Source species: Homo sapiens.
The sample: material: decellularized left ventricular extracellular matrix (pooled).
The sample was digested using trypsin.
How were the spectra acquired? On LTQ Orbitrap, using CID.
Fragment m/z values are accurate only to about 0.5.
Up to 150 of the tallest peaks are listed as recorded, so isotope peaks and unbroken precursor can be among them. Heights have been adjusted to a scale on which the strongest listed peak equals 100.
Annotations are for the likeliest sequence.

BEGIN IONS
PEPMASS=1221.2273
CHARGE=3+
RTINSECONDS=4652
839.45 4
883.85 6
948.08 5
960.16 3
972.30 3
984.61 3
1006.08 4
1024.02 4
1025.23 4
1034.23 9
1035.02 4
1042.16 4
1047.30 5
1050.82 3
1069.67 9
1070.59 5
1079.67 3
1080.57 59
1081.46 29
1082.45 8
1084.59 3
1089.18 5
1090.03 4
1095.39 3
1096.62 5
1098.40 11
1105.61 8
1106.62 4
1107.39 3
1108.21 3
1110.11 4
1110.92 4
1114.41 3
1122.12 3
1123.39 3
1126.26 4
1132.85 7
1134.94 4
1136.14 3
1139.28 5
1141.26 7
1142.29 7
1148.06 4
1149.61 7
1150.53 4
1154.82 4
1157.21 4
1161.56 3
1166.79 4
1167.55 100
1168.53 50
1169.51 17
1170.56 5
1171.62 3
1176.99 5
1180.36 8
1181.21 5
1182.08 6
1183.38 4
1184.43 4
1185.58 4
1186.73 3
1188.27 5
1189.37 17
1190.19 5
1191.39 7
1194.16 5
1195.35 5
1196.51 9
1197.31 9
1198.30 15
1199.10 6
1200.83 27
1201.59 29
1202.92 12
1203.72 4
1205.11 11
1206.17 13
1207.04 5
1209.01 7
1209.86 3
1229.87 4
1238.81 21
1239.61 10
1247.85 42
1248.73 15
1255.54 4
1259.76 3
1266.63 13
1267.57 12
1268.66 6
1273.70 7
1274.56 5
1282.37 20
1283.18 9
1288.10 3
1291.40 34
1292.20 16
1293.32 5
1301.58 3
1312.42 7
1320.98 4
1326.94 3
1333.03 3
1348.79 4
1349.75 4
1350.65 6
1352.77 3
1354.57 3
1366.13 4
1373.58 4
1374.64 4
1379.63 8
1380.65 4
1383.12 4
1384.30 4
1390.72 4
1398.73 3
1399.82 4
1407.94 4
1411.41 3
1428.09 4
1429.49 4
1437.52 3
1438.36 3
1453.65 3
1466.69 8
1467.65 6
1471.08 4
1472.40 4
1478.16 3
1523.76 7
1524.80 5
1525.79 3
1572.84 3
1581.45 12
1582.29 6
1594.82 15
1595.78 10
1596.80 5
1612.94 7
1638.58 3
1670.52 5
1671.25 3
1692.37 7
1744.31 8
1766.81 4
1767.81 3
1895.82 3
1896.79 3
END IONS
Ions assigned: 839.45 y6, 1034.23 b20²⁺, 1080.57 y9, 1081.46 y9 13C, 1098.40 b21²⁺, 1105.61 y22²⁺, 1167.55 y10, 1168.53 y10 13C, 1247.85 b24²⁺, 1266.63 y11, 1267.57 y11 13C, 1291.40 b25²⁺, 1379.63 y12, 1380.65 y12 13C, 1466.69 y13, 1467.65 y13 13C, 1523.76 b13, 1524.80 b13 13C, 1594.82 b14, 1595.78 y14, 1596.80 y14 13C, 1744.31 b33²⁺
Top candidate: SLWIGYSFLM[Oxidation]HTAAGDEGGGQ[Deamidated]SLVSPGSC[Carbamidomethyl]LEDFR, 70%; else SLWIGYSFLM[Oxidation]HTAAGDEGGGQSLVSPGSC[Carbamidomethyl]LEDFR via the M+1 peak, 25%
Taxon: Homo sapiens | Precursor neutral mass: 3660.660 Da